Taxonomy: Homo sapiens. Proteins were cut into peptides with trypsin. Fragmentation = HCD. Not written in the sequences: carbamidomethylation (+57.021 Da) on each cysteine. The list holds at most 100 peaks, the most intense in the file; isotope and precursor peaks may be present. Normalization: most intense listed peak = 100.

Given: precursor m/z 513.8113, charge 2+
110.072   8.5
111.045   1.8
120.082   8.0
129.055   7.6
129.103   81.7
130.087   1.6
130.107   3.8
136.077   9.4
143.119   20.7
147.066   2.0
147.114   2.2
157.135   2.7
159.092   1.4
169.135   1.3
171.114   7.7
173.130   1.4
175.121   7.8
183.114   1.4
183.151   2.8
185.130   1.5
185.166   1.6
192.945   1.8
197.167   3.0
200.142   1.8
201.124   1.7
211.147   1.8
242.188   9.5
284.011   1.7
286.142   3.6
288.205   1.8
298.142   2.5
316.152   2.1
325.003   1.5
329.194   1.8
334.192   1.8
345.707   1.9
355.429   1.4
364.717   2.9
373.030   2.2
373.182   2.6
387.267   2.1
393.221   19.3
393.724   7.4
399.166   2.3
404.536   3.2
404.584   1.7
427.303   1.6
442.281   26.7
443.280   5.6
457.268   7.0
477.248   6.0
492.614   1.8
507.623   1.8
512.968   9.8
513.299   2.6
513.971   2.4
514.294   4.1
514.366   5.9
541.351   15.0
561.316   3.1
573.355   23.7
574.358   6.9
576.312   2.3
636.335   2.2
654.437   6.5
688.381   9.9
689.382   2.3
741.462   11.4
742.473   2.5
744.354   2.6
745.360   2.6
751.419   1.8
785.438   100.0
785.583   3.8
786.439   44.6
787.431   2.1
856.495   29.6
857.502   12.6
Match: LKPDWVLR
Confidence: 99%
PTMs: none | Theoretical neutral mass: 1025.6022 Da | Source protein: Abnormal spindle-like microcephaly-associated protein (ASPM, Q8IZT6) | Residues: 3445-3452 | Taxon: Homo sapiens
Ions assigned: {"785.44": "y(6)", "786.44": "y(6) M+1", "573.36": "y(4)", "393.22": "y(6)(2+)", "688.38": "y(5)", "242.19": "b(2)", "175.12": "y(1)", "393.72": "y(6)(2+) M+1", "457.27": "y(7)(2+)", "574.36": "y(4) M+1", "689.38": "y(5) M+1", "399.17": "internal PDW", "288.21": "y(2)", "159.09": "W immonium"}